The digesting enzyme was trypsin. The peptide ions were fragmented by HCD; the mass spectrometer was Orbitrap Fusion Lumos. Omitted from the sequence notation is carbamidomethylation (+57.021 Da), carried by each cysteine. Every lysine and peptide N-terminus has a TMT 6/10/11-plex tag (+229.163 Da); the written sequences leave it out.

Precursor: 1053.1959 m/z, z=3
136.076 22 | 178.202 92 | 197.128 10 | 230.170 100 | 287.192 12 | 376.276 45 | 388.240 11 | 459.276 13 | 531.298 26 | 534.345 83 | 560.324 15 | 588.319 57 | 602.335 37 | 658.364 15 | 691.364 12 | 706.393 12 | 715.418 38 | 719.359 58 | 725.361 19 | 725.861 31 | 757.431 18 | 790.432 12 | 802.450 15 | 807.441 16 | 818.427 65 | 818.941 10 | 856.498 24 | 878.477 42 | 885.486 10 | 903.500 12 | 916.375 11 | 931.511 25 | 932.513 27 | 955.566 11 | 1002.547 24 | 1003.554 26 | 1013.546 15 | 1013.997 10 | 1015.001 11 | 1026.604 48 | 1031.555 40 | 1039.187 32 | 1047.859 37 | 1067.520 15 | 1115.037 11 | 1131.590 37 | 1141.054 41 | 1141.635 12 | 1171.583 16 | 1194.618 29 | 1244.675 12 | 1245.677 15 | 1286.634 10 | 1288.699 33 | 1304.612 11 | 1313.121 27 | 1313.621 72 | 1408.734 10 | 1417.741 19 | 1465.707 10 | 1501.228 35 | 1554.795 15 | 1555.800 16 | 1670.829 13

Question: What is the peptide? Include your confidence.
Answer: GTAEMVLAELYVSDREGNDATGDGTK
Match probability: 99%

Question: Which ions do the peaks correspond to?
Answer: {"230.170": "whole tag", "534.345": "y3", "818.427": "b6", "719.359": "b5", "588.319": "b4", "376.276": "y1", "878.477": "y7", "1131.590": "b9", "725.861": "y12^2+ 13C", "932.513": "b7 13C", "1003.554": "b8 13C", "931.511": "b7", "1002.547": "b8", "136.076": "imm Y", "725.361": "y12^2+", "807.441": "y6", "1245.677": "b10 13C", "560.324": "a4", "459.276": "b3", "706.393": "y5", "287.192": "b1", "790.432": "a6", "1244.675": "b10", "691.364": "a5", "388.240": "b2", "1013.997": "y17^2+"}
Further peaks fit a co-eluting peptide: VSDAISTQYPVVDHEFDAVVVGAGGAGLR/3 at m/z 1053.55, with b3 531.298, b4 602.335, y8 658.364, b5 715.418, y9 757.431, b6 802.450, y10 856.498, b7 903.500, y11 955.566, y12 1026.604, b8 1031.555, y13 1141.635, b9 1194.618, y14 1288.699, y15 1417.741, y16 1554.795